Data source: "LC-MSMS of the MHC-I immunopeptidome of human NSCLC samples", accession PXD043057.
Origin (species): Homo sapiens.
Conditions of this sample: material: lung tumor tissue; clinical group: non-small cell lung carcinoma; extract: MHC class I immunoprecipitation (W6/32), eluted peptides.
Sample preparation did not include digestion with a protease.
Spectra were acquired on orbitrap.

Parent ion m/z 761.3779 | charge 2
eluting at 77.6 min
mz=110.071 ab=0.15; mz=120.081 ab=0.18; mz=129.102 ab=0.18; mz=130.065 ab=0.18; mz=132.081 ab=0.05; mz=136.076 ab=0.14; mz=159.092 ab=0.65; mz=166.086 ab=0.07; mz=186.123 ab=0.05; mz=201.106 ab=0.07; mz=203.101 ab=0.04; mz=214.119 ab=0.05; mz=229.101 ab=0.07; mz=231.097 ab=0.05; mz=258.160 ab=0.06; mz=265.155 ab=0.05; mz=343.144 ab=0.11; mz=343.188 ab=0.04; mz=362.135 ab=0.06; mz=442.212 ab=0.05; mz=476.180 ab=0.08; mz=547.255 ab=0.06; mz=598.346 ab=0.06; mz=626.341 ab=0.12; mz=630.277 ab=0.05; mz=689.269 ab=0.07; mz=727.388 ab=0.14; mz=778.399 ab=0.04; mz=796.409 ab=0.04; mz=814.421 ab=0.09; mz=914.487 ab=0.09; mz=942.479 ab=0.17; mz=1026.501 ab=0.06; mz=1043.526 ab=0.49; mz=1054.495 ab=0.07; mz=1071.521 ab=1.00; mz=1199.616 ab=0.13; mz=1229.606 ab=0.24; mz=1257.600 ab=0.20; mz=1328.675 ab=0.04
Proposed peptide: RWPSVTSQEWVF [very strong]
Modified residues: none
Mass error: +0.0 ppm
Explained intensity: 67%
Cleavages seen: 8 of 11
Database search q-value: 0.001
From protein: Epithelial sodium channel subunit alpha (SCNN1A, P37088)
Protein positions: 492-503
Species: Homo sapiens
Observed mass: 1520.741 Da
Order taken from the database: R1-W2, P3-V5
Ion assignments: b9 at 1071.521; Imm-W at 159.092; a9 at 1043.526; a10 at 1229.606; b10 at 1257.600; Imm-F at 120.081; b8 at 942.479; b6 at 727.388; b5 at 626.341; a8 at 914.487; b7 at 814.421; y1 at 166.086; b9-NH3 at 1054.495; a5 at 598.346; y2 at 265.155; b7-H2O at 796.409; b2 at 343.188